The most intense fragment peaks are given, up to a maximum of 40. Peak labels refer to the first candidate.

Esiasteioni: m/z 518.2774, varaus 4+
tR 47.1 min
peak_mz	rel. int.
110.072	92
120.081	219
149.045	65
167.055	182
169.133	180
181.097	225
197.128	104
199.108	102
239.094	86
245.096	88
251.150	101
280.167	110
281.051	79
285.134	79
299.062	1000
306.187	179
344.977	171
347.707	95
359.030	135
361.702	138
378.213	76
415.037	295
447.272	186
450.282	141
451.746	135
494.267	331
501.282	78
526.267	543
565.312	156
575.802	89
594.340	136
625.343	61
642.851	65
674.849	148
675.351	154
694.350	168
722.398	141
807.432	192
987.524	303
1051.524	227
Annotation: 110.072 (imm(H)) | 120.081 (imm(F)) | 169.133 (a2+) | 181.097 (PT-H2O internal) | 197.128 (b2+) | 199.108 (PT internal) | 245.096 (PM(+15.99) internal) | 251.150 (IH internal) | 285.134 (HF internal) | 361.702 (b6++) | 447.272 (b4+) | 450.282 (y3+) | 451.746 (b8-H2O++) | 494.267 (y8-CH4SO++) | 501.282 (b9-H2O++) | 526.267 (y8++) | 565.312 (y4+) | 575.802 (y9++) | 594.340 (b5+) | 642.851 (y11-CH4SO++) | 674.849 (y11++) | 675.351 (y11++ isotope) | 694.350 (y5+) | 722.398 (b6+) | 807.432 (y6+) | 987.524 (y8-CH4SO+) | 1051.524 (y8+)
Candidate: PVIHFQPTVPM(+15.99)LEDKFR
Probability correct: 0.99
Could also be: none
Modified residues: oxidation on M11 | Calculated mass: 2069.0768 Da | Explained intensity: 64% | Protein's organism: Homo sapiens | Measured neutral mass: 2069.080 Da

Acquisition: The biological material was derived from Homo sapiens. Protease used: trypsin. Fragmentation by HCD.